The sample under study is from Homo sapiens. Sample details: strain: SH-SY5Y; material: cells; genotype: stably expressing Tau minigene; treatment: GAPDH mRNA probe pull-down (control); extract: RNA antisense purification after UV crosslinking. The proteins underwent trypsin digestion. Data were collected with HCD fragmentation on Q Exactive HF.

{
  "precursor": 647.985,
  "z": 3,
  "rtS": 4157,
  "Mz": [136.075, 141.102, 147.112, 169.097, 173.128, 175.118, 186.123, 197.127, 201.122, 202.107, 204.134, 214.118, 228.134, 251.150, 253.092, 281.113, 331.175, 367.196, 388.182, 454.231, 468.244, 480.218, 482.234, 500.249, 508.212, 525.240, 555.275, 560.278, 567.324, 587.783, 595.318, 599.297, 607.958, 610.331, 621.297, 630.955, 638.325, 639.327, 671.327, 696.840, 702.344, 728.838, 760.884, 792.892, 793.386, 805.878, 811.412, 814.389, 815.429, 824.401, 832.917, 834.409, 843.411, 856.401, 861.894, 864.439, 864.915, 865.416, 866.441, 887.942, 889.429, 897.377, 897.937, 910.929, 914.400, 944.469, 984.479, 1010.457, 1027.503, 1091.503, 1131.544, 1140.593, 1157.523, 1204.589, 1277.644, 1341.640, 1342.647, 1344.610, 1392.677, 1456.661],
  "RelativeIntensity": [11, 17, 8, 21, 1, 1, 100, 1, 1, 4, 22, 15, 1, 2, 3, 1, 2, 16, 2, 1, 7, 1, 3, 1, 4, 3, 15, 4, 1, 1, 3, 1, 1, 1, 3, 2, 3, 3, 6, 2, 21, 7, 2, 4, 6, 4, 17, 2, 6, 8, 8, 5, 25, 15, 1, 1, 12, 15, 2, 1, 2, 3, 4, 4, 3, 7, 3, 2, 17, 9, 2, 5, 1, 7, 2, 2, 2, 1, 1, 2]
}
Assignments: Imm-Y at 136.075, y1+ at 147.112, int VT-CO at 173.128, a2+ at 186.123, int VT at 201.122, y2+ at 204.134, b2+ at 214.118, int HI at 251.150, int DH at 253.092, y3+ at 367.196, int TK(carb)D at 388.182, y4+ at 468.244, int TK(carb)DH at 525.240, y5+ at 555.275, y11-CH4SO++ at 639.327, y11++ at 671.327, y12-CH4SO++ at 696.840, y6+ at 702.344, y12++ at 728.838, y13-NH3++ at 805.878, y13++ at 814.389, y7+ at 815.429, y14-CH4SO++ at 832.917, b7-NH3+ at 834.409, y14-NH3++ at 856.401, y14++ at 864.915, y14++ iso1 at 865.416, y8+ at 944.469, y9-CH4SO+ at 1027.503, y9+ at 1091.503, y10-CH4SO+ at 1140.593, y10+ at 1204.589, y11-CH4SO+ at 1277.644, y11+ at 1341.640, y11+ iso1 at 1342.647, y12-CH4SO+ at 1392.677, y12+ at 1456.661
Best hit: NVTK(carb)DHIM(ox)EIFSTYGK
Conf.: high
Competing matches: -
PTMs: carbamylation on K4 and oxidation on M8
Molecular formula: C85H132N22O28S
Intensity explained: 68%
Bonds covered: 14 of 15
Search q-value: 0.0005
Protein: RNA-binding protein with serine-rich domain 1 (RNPS1, Q15287)
Organism: Homo sapiens
Residues the ladder does not order: N1-V2